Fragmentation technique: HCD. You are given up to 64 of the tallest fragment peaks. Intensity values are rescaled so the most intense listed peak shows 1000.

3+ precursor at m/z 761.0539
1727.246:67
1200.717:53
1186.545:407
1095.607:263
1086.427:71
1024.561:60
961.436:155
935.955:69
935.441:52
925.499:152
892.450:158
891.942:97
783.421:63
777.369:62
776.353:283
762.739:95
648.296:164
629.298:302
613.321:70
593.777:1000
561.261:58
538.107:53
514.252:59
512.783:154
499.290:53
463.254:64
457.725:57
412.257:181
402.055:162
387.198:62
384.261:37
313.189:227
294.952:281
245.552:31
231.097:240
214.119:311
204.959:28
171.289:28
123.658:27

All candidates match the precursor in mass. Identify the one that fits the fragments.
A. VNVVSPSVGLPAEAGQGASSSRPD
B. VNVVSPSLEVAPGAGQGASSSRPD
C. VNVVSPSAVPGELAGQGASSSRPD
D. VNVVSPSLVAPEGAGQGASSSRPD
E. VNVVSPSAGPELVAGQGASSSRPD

B, sequence VNVVSPSLEVAPGAGQGASSSRPD. Totals of matched b and y ions: 12 for A, 18 for B, 12 for C, 12 for D and 12 for E.

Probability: 99%
Assigned peaks: b2+ at 214.119 | y2+ at 231.097 | b3+ at 313.189 | a4+ at 384.261 | y3+ at 387.198 | b4+ at 412.257 | b5+ at 499.290 | y5+ at 561.261 | y13++ at 593.777 | y14++ at 629.298 | y6+ at 648.296 | y8+ at 776.353 | y19++ at 891.942 | y19++ isotope at 892.450 | b9+ at 925.499 | y20++ at 935.441 | y10+ at 961.436 | b10+ at 1024.561 | b11+ at 1095.607 | y13+ at 1186.545